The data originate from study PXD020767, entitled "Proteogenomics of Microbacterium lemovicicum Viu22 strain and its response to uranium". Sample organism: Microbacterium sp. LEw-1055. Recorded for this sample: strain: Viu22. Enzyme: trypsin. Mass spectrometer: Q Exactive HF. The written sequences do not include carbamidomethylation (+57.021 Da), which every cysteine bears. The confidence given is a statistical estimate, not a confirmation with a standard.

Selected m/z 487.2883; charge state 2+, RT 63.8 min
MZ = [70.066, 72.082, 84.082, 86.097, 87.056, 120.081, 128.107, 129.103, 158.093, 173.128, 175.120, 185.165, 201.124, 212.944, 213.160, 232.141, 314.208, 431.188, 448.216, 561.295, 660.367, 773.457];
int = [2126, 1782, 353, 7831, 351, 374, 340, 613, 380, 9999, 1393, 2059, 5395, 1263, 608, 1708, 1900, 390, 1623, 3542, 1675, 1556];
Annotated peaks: 175.120 (y1 +R), 232.141 (y2 +G), 448.216 (y4 +SE), 561.295 (y5 +L), 660.367 (y6 +V), 773.457 (y7 +L), 201.124 (b2 +SI), 314.208 (b3 +L), 158.093 (y1-NH3), 431.188 (y4-NH3), 173.128 (a2), 185.165 (internal LV-CO), 213.160 (internal LV), 72.082 (immonium V), 86.097 (immonium L/I)
Interpretation: SILVLSEGR
Conf.: secure, 99%
Other contenders: nothing close
Modified residues: none | Molecular formula: C42H76N12O14 | Monoisotopic mass: 972.5604 Da | Matched intensity: 89% | Cleavages seen: 6 of 8 | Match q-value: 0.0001 | Order taken from the database: S1-I2, S6-E7